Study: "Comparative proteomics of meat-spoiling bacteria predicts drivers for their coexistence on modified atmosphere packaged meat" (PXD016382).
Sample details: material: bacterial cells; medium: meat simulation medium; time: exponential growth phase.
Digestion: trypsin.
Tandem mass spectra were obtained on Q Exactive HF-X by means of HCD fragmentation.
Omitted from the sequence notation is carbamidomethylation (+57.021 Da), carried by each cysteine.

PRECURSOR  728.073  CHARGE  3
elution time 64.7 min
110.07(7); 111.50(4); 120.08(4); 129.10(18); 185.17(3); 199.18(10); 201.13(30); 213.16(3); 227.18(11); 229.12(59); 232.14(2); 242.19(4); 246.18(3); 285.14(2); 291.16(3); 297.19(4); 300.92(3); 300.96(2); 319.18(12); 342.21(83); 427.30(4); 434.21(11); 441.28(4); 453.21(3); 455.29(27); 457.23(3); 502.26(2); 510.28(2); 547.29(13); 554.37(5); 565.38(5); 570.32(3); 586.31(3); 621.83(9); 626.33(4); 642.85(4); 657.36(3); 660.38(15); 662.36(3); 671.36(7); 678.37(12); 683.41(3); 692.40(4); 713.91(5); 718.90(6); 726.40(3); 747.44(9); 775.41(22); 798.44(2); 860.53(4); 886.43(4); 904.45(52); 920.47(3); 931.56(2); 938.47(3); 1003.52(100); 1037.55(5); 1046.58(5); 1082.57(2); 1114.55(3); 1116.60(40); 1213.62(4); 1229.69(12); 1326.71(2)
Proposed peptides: {"VSGGLHGVGSSVVN(deam)ALSSVLDVK": 0.90}
PTMs: deamidation on N14
Formula: C94H160N26O33
Monoisotopic mass: 2181.1641 Da
Source protein: DNA gyrase subunit B (gyrB, A0AAW8RA03)
Species: Carnobacterium divergens
Fragment matches: {"y2": 246.18, "y7": 747.44, "y8": 860.53, "y9": 931.56, "y10": 1046.58, "b11": 938.47, "b12": 1037.55, "b14^2": 626.33, "y1-H2O": 129.10, "b11-H2O": 920.47, "b12-H2O^2": 510.28, "Imm-H": 110.07}